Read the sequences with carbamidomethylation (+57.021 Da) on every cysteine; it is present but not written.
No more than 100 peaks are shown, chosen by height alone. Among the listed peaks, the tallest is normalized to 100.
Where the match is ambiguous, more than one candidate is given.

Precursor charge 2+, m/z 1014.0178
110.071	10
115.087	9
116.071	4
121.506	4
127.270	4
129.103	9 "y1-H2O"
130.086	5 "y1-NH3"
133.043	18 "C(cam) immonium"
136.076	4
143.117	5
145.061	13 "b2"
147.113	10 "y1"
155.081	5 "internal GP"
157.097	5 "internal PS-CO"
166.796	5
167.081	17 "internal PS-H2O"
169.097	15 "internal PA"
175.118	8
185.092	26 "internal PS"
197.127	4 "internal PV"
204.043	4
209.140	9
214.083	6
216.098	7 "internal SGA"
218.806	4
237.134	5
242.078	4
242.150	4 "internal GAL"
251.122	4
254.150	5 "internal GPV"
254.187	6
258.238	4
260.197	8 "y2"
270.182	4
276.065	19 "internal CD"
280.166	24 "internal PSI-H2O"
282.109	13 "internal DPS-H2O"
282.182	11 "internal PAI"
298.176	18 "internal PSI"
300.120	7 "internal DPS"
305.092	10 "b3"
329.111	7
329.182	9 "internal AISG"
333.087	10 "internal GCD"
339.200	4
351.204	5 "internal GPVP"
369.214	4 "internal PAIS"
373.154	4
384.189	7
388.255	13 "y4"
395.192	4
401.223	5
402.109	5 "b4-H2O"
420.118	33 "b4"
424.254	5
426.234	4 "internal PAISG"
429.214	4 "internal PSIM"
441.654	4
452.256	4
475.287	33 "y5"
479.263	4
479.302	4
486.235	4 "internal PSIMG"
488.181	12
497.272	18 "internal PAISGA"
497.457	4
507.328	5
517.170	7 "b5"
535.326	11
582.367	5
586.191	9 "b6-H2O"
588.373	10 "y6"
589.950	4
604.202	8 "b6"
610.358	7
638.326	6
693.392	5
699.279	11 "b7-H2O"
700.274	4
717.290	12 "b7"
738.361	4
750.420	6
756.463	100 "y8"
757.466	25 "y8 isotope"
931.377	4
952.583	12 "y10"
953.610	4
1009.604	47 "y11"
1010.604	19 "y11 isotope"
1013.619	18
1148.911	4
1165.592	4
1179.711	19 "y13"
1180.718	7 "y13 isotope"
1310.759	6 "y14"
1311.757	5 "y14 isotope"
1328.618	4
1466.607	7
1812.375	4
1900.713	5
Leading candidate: SGCDPSIMGIGPVPAISGALK
Confidence: 99%
Mods: only the fixed ones
Precursor mass error: -0.8 ppm
Share of listed intensity explained: 71%
Cleavages seen: 15 of 20
Source protein: 3-ketoacyl-CoA thiolase, mitochondrial (ACAA2, P42765)
Measured neutral mass: 2026.021 Da
Order not shown by the fragments: S1-G2, G9-I10, P12-V13, P14-A15, G18-A19

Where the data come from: Sample origin: Homo sapiens. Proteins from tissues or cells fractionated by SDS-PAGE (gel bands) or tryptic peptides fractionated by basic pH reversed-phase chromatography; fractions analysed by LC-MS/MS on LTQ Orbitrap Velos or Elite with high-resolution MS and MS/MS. The spectra were recorded with HCD fragmentation.